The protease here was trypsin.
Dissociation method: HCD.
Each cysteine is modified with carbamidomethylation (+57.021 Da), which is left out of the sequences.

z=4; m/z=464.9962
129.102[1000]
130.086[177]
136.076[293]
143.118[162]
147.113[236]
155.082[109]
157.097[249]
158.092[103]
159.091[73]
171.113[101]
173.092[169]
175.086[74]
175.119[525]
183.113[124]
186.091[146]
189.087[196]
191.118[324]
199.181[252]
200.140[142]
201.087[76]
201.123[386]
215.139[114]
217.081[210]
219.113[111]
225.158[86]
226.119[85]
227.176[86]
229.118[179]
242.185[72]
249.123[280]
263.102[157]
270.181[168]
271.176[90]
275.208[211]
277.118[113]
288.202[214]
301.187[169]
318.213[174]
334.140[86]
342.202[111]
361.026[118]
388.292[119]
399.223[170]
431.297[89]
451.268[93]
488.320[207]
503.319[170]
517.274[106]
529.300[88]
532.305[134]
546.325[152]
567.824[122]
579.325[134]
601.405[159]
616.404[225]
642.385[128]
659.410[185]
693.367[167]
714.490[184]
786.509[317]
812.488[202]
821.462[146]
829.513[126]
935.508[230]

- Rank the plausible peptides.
  FEAFDLAKNKNQYLR
Confidence: 0.99

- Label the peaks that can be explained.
    175.119 y1 +R
  288.202 y2 +L
  451.268 y3 +Y
  579.325 y4 +Q
  693.367 y5 +N
  821.462 y6 +K
  935.508 y7 +N
  532.305 y8(2+) +K
  567.824 y9(2+) +A
  277.118 b2 +FE
  158.092 y1-NH3
  271.176 y2-NH3
  249.123 a2
  334.140 internal AFD
  136.076 immonium Y